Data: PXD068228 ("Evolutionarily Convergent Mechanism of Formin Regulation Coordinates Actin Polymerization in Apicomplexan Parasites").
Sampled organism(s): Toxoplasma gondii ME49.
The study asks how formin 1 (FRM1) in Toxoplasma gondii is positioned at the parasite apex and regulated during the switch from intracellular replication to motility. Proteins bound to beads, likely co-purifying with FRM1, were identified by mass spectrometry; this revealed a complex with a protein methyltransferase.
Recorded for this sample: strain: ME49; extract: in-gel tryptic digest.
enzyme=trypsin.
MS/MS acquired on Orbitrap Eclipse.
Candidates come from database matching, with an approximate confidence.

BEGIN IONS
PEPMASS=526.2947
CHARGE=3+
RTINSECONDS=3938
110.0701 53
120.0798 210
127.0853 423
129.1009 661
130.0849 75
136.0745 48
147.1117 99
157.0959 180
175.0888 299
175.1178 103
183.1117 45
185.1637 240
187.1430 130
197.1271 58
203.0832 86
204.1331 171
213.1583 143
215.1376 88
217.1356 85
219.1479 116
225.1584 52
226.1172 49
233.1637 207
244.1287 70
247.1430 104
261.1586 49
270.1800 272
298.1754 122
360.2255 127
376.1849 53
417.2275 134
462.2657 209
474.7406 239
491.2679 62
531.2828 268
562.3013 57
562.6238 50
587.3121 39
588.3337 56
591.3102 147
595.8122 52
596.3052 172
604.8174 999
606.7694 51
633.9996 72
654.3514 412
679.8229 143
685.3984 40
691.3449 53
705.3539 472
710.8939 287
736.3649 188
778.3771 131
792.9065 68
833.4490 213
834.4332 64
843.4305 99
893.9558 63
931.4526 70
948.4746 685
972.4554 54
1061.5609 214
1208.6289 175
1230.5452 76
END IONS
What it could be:
#1 GVLVFIDKNESSIR | almost certain, 99%
Modified residues: none
Molecular formula: C70H117N19O22
Calculated monoisotopic mass: 1575.8621 Da
Matched intensity: 68%
Backbone bonds with an ion: 10 of 13
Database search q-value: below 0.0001
From protein: KOW motif domain-containing protein (TGME49_233000, S8GAM4)
Residues: 631-644
Assignments: 120.0798 = F immonium | 129.1009 = a2 | 157.0959 = b2 | 175.1178 = y1 | 185.1637 = internal-VL-CO | 213.1583 = internal-VL | 219.1479 = internal-VF-CO | 233.1637 = internal-FI-CO | 244.1287 = internal-DK | 247.1430 = internal-VF | 261.1586 = internal-FI | 270.1800 = b3 | 376.1849 = internal-FID | 417.2275 = y7++ | 462.2657 = y4 | 474.7406 = y8++ | 531.2828 = y9++ | 591.3102 = y5 | 595.8122 = y10-H2O++ | 596.3052 = y10-NH3++ | 604.8174 = y10++ | 654.3514 = y11++ | 705.3539 = y6 | 710.8939 = y12++ | 833.4490 = y7 | 931.4526 = y8-NH3 | 948.4746 = y8 | 1061.5609 = y9 | 1208.6289 = y10
Apparently also in the isolation window: AMLTTLLKEEGHSEAMGVGK, charge 4, m/z 526.27; its peaks: 147.1117 = y1 | 203.0832 = b2 | 204.1331 = y2 | 360.2255 = y4 | 491.2679 = y5 | 562.3013 = y6 | 691.3449 = y7 | 778.3771 = y8 | 972.4554 = y10 | 1230.5452 = y12